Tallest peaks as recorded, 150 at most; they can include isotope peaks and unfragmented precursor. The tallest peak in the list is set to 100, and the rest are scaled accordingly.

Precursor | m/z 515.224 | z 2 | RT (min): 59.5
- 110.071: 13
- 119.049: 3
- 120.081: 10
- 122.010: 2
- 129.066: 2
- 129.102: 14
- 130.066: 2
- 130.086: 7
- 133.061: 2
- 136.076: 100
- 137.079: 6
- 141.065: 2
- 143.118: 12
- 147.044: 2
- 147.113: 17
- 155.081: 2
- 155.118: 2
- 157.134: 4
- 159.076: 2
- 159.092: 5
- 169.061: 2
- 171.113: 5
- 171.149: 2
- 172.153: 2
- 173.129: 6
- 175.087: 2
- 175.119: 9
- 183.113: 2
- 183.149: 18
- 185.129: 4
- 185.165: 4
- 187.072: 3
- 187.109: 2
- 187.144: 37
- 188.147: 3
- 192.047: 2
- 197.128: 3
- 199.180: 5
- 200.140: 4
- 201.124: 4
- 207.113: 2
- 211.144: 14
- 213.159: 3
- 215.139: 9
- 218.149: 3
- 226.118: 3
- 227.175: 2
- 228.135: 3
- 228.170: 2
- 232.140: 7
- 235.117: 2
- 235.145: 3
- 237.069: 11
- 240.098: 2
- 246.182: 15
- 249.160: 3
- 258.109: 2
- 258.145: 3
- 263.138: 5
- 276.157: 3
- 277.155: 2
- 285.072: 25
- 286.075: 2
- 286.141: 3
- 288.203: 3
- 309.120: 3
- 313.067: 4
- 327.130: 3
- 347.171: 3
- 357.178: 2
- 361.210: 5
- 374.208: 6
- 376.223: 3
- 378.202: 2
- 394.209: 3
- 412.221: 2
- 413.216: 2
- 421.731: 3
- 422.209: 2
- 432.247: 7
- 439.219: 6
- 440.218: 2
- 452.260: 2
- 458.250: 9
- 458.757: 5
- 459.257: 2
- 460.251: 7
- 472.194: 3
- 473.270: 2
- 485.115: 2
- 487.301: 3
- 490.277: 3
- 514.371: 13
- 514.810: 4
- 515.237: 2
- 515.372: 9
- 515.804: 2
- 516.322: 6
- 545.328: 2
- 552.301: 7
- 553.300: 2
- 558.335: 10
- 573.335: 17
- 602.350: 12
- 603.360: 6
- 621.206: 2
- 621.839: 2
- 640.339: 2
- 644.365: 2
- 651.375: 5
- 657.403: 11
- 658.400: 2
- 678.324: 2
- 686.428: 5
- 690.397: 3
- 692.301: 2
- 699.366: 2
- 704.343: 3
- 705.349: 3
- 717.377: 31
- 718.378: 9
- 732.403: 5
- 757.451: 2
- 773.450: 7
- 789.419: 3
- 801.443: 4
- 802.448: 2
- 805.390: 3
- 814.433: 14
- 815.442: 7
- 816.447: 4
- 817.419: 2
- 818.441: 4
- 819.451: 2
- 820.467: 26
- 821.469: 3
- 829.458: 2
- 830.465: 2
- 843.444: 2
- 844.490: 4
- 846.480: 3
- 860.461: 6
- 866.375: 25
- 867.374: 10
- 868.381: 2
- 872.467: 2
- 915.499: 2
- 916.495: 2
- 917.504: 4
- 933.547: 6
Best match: YC[+45.9877]DGIADVK
Match probability: 99%
Also possible: none
Mods: methylthio (MMTS) blocking on C2; Chemical formula: C43H68N10O15S2; Calculated monoisotopic mass: 1028.4307 Da; Backbone bonds with an ion: 8 of 8; Protein match: Protein SGT1 homolog (Sugt1, B0BN85); Residues: 61-69
Identified fragments:
147.113: y1
246.182: y2
361.210: y3
432.247: y4
545.328: y5
602.350: y6
717.377: y7
866.375: y8
313.067: b2
485.115: b4
129.102: y1-H2O
130.086: y1-NH3
228.170: y2-H2O
699.366: y7-H2O
285.072: a2
286.141: DGI internal
357.178: DGIA internal
136.076: Y immonium
137.079: Y immonium+i
286.075: a2+i
718.378: y7+i
867.374: y8+i
868.381: y8+2i

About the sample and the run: Source organism: Rattus norvegicus. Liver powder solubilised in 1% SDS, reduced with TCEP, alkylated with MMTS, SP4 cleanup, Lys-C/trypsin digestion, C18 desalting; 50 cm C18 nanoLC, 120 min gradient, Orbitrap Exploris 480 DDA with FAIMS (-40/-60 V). Sample conditions: strain: BXH6 recombinant inbred; material: liver; genotype: Tuft1 nonsense mutant. Protein digestion was performed with trypsin. Run on Orbitrap Exploris 480, fragmented with HCD.